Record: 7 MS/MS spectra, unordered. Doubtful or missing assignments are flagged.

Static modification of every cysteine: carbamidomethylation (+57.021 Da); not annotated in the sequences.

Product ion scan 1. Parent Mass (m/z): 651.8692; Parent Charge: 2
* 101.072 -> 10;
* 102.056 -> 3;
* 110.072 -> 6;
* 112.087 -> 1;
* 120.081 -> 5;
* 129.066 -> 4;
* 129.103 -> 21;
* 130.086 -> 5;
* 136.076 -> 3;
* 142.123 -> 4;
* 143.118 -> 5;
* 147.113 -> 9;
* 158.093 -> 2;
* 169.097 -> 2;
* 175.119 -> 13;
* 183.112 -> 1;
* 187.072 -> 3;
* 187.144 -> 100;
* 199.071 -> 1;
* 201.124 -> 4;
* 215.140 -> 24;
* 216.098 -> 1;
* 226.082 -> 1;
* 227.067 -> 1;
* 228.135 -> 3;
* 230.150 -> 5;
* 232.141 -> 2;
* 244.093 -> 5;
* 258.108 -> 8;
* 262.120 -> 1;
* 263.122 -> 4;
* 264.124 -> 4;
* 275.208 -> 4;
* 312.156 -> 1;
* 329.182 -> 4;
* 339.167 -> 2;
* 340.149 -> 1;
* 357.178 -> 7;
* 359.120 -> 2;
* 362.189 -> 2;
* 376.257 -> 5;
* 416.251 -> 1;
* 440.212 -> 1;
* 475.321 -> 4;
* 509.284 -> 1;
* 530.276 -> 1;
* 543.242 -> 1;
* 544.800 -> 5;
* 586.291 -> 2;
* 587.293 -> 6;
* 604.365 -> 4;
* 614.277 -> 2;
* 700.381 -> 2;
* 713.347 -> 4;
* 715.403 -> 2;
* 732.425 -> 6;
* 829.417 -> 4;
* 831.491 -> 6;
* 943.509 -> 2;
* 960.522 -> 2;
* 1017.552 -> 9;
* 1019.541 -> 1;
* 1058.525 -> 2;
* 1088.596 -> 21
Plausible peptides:
1) TIAGEVQEVTKK - 99%
Backbone bonds with an ion: 10 of 11 | Protein match: MRS7 family protein (NCU03217, Q7SGV2) | Protein positions: 101-112
Assigned peaks: 101.072 -> imm Q; 102.056 -> imm E; 129.066 -> int(AG); 129.103 -> y1-H2O; 130.086 -> y1-NH3; 147.113 -> y1; 183.112 -> int(VT-H2O); 187.072 -> int(GE); 187.144 -> a2; 201.124 -> int(VT); 215.140 -> b2; 228.135 -> int(VQ); 230.150 -> int(TK); 258.108 -> int(QE); 275.208 -> y2; 339.167 -> int(EVQ-H2O); 357.178 -> int(EVQ); 376.257 -> y3; 416.251 -> y7^2; 475.321 -> y4; 509.284 -> y9^2; 544.800 -> y10^2; 604.365 -> y5; 715.403 -> y6-NH3; 732.425 -> y6; 831.491 -> y7; 943.509 -> y8-NH3; 960.522 -> y8; 1017.552 -> y9; 1088.596 -> y10

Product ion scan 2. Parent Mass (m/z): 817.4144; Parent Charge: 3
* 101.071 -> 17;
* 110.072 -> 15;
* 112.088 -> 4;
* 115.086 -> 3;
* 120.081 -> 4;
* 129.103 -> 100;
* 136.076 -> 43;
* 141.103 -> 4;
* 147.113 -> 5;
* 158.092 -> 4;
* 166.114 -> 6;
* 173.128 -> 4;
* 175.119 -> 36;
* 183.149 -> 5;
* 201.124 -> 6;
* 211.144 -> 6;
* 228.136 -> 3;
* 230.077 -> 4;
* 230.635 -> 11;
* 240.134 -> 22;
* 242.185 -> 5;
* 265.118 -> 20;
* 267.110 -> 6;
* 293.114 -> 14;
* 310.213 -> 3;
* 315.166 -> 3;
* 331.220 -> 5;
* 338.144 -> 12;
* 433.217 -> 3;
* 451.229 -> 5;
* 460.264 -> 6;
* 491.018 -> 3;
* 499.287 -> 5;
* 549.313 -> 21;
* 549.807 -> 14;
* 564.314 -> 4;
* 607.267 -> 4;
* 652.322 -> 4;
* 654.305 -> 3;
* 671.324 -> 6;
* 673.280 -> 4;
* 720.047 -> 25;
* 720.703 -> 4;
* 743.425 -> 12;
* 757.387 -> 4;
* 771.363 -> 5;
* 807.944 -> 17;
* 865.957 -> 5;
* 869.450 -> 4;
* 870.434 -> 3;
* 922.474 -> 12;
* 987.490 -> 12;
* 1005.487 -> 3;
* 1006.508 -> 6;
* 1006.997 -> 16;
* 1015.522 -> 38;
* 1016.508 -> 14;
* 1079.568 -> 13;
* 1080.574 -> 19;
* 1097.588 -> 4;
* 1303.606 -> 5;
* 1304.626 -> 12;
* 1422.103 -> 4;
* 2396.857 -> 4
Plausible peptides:
1) YEKGENDEFLKPIVVGGDERR - 90%
Backbone bonds with an ion: 9 of 20 | Protein match: 2,3-bisphosphoglycerate-independent phosphoglycerate mutase (emp-6, Q7S5B2) | Protein positions: 229-249
Assigned peaks: 112.088 -> imm R-NH3; 120.081 -> imm F; 136.076 -> imm Y; 158.092 -> y1-NH3; 166.114 -> y2^2; 175.119 -> y1; 183.149 -> int(PI-CO); 211.144 -> int(PI); 230.077 -> int(ND); 230.635 -> y3^2; 242.185 -> int(LK); 265.118 -> a2; 293.114 -> b2; 310.213 -> int(PIV); 315.166 -> int(EKG); 331.220 -> y2; 460.264 -> y3; 549.313 -> y10^2; 607.267 -> b5; 671.324 -> y6-H2O; 720.047 -> y19^3; 743.425 -> y13^2; 771.363 -> y7-NH3; 807.944 -> y14^2; 869.450 -> y8-H2O; 870.434 -> y8-NH3; 922.474 -> y16^2; 987.490 -> b18-NH3^2; 1006.508 -> y18-H2O^2; 1006.997 -> y18-NH3^2; 1015.522 -> y18^2; 1079.568 -> y19^2; 1080.574 -> y10-NH3; 1097.588 -> y10

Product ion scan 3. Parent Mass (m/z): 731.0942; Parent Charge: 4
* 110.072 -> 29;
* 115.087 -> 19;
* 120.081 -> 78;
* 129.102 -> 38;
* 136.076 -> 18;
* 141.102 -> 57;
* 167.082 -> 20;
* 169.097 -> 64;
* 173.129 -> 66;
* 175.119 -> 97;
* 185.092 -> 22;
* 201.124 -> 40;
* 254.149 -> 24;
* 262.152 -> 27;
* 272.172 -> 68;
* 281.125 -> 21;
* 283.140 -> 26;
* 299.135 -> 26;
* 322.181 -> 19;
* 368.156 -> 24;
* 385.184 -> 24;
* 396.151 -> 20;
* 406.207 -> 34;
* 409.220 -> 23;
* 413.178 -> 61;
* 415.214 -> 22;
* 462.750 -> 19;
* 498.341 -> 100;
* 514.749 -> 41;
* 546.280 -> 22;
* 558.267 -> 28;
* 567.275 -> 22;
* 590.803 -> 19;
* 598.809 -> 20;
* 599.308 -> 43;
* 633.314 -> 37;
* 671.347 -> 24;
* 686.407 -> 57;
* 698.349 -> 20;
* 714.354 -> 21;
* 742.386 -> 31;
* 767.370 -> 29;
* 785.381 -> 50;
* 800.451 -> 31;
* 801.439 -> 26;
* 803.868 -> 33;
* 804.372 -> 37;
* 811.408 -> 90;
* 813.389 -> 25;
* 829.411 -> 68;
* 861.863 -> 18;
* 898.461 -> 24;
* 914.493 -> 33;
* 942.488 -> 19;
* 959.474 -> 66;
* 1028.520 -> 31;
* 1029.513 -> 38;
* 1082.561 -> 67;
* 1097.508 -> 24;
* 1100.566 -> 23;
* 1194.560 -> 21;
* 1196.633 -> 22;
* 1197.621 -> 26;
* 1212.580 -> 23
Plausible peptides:
1) ERGNTLASIASVPSNNPSS[Phospho]PTQSHFSR - 95%
Backbone bonds with an ion: 14 of 26 | Protein match: RNA binding protein Jsn1 (NCU06199, Q7SBC4) | Protein positions: 232-258
Assigned peaks: 110.072 -> imm H; 120.081 -> imm F; 175.119 -> y1; 262.152 -> y2; 281.125 -> int(PSN-H2O); 299.135 -> int(PSN); 406.207 -> b8-H2O^2; 409.220 -> y3; 413.178 -> int(PSNN); 415.214 -> b8^2; 462.750 -> b9-H2O^2; 514.749 -> y9-H3PO4^2; 546.280 -> y4; 558.267 -> b5; 633.314 -> y5; 671.347 -> b6; 742.386 -> b7; 811.408 -> b8-H2O; 829.411 -> b8; 861.863 -> y15^2; 898.461 -> b18^2; 942.488 -> b9; 959.474 -> y8; 1082.561 -> b11-H2O; 1100.566 -> b11; 1212.580 -> y11-H3PO4

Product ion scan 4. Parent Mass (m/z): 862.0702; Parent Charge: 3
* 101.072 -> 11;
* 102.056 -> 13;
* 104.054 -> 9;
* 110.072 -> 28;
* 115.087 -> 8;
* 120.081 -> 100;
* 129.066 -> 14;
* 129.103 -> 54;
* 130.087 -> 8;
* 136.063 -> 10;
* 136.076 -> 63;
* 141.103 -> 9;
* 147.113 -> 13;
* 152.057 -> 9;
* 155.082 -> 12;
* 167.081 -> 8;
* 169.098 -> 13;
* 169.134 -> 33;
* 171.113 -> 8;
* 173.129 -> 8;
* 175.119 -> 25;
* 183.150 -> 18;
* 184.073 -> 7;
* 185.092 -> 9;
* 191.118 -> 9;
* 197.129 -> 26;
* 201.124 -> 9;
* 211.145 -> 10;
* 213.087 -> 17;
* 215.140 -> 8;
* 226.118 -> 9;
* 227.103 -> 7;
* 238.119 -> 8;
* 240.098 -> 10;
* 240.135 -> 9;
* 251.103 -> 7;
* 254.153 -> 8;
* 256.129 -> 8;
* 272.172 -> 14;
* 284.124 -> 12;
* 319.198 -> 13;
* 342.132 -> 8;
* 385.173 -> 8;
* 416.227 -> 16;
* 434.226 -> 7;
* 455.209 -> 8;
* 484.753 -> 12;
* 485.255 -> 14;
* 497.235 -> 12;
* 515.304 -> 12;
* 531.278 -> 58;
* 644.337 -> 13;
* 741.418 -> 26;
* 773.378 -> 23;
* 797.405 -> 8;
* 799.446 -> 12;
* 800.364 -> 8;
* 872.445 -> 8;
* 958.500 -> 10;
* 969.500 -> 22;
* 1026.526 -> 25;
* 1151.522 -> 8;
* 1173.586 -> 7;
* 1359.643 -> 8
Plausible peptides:
1) EQKEPS[Phospho]HPVLPDENYPIPDATK - 85%
2) EQKEPSHPVLPDENY[Phospho]PIPDATK - 5%
Too few site-determining ions to place the modification firmly.
Backbone bonds with an ion: 6 of 21 | Protein match: Nuclear import and export protein Msn5 (NCU02387, Q7S4P7) | Protein positions: 1087-1108
Assigned peaks (best match): 101.072 -> imm Q; 102.056 -> a1; 110.072 -> imm H; 129.103 -> y1-H2O; 130.087 -> y1-NH3; 136.076 -> imm Y; 147.113 -> y1; 185.092 -> b3-NH3^2; 240.098 -> b2-H2O; 284.124 -> int(PDA); 319.198 -> y3; 342.132 -> int(PDE); 385.173 -> int(PDAT); 434.226 -> y4; 497.235 -> b4-H2O; 531.278 -> y5; 741.418 -> y7; 1359.643 -> y12

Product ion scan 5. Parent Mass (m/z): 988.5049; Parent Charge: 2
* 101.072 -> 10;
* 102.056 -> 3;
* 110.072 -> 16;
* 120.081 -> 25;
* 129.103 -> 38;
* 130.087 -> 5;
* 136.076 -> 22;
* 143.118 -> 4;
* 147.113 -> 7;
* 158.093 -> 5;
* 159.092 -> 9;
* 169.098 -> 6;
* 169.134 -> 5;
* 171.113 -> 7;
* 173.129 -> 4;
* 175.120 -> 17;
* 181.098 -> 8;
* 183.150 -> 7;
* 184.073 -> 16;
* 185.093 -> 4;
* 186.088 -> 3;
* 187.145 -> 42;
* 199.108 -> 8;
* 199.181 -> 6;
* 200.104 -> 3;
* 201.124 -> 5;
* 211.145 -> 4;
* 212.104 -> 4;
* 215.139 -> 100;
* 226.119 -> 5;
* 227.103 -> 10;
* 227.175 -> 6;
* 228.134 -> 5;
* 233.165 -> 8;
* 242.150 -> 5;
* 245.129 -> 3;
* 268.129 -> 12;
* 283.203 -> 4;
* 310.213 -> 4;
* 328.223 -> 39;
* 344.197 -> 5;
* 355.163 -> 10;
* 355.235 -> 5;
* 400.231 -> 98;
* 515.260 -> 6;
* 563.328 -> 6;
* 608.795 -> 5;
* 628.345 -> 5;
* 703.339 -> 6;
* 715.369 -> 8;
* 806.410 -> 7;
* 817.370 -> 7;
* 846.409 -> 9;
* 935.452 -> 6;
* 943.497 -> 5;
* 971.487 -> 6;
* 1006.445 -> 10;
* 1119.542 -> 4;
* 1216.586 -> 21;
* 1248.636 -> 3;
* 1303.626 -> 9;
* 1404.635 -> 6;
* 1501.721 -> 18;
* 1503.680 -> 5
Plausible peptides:
1) TLLFPTSPLCMSLDPAGR - 99%
Backbone bonds with an ion: 14 of 17 | Protein match: Pre-rRNA-processing protein IPI3 (NCU00560, Q7SF89) | Protein positions: 217-234
Assigned peaks: 120.081 -> imm F; 158.093 -> y1-NH3; 169.098 -> int(PA); 171.113 -> int(PT-CO); 173.129 -> int(SL-CO); 175.120 -> y1; 181.098 -> int(PT-H2O); 183.150 -> int(PL-CO); 185.093 -> int(SP); 187.145 -> a2; 199.108 -> int(PT); 199.181 -> int(LL-CO); 201.124 -> int(SL); 211.145 -> int(PL); 215.139 -> b2; 226.119 -> int(PAG); 227.175 -> int(LL); 245.129 -> int(FP); 310.213 -> b3-H2O; 328.223 -> b3; 400.231 -> y4; 515.260 -> y5; 608.795 -> y11^2; 628.345 -> y6; 715.369 -> y7; 846.409 -> y8; 1006.445 -> y9; 1119.542 -> y10; 1216.586 -> y11; 1303.626 -> y12; 1404.635 -> y13; 1501.721 -> y14

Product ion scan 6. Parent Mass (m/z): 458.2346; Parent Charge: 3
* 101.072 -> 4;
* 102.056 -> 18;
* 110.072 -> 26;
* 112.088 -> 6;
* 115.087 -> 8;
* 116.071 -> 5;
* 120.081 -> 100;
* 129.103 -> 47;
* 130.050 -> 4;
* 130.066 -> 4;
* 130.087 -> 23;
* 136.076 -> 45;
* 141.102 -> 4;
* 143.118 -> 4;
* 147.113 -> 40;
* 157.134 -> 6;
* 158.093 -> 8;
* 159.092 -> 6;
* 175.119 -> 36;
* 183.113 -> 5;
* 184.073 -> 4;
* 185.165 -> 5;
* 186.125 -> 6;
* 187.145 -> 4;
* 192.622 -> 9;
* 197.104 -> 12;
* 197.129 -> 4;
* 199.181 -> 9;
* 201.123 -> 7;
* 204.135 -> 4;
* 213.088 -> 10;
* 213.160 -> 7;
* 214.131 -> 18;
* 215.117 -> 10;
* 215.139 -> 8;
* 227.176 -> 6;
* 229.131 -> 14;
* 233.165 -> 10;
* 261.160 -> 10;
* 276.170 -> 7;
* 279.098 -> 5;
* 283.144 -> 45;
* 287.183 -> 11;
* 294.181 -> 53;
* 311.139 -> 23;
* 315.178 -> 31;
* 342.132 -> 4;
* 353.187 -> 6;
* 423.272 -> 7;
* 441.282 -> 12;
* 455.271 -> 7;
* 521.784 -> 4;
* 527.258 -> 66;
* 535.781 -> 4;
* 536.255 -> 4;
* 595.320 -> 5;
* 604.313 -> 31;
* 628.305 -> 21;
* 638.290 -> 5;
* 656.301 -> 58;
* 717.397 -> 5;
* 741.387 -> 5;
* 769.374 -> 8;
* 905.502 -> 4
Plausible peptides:
1) GRTPDELFYFK - 99%
Backbone bonds with an ion: 7 of 10 | Protein match: Pyruvate dehydrogenase E1 component subunit alpha (ace-2, Q7RYJ2) | Protein positions: 406-416
Assigned peaks: 102.056 -> imm E; 112.088 -> imm R-NH3; 120.081 -> imm F; 129.103 -> y1-H2O; 130.087 -> y1-NH3; 136.076 -> imm Y; 147.113 -> y1; 158.093 -> b3^2; 197.104 -> b2-NH3; 213.088 -> int(PD); 214.131 -> b2; 233.165 -> int(LF-CO); 261.160 -> int(LF); 276.170 -> y2-H2O; 283.144 -> int(FY-CO); 287.183 -> a3; 294.181 -> y2; 311.139 -> int(FY); 315.178 -> b3; 342.132 -> int(PDE); 527.258 -> b5; 604.313 -> y4; 628.305 -> a6; 638.290 -> b6-H2O; 656.301 -> b6; 717.397 -> y5

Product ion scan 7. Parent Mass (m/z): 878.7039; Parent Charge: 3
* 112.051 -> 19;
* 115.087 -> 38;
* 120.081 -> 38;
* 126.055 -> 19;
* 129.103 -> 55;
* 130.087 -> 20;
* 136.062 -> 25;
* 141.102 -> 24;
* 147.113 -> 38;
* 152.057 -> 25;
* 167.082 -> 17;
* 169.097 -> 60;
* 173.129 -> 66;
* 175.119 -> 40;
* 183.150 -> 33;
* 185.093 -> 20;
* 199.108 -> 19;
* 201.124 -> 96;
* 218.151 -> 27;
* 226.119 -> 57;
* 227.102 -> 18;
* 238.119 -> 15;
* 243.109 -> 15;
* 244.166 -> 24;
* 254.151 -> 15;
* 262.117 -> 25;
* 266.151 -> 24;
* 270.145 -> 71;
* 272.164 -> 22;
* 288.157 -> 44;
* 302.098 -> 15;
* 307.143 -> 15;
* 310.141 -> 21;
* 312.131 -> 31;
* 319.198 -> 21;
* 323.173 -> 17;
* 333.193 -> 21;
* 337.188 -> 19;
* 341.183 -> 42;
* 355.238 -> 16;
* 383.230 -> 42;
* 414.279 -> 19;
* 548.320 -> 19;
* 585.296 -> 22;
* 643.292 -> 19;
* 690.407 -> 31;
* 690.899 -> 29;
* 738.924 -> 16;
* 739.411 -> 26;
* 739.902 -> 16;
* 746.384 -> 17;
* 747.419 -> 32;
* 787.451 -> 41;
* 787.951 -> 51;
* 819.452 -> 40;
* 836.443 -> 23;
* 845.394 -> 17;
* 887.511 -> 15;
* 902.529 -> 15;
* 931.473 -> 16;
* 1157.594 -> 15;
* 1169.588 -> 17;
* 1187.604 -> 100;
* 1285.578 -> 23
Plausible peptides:
1) FGGVGSAGGLNPET[Phospho]PDS[Phospho]PTEADVTAK - 45%
2) FGGVGS[Phospho]AGGLNPETPDS[Phospho]PTEADVTAK - 5%
3) something unlisted - 50%
Too few site-determining ions to place the modification firmly.
Assigned peaks (best match): 120.081 -> imm F; 129.103 -> y1-H2O; 130.087 -> y1-NH3; 147.113 -> y1; 201.124 -> y2-NH3; 218.151 -> y2; 262.117 -> b3; 319.198 -> y3; 931.473 -> y9

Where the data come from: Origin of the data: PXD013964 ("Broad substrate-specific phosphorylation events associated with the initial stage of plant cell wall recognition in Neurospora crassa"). The sample is from Neurospora crassa. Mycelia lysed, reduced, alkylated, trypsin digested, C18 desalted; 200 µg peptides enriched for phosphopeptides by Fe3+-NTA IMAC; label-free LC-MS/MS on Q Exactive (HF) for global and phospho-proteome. Proteins were subjected to digestion with trypsin.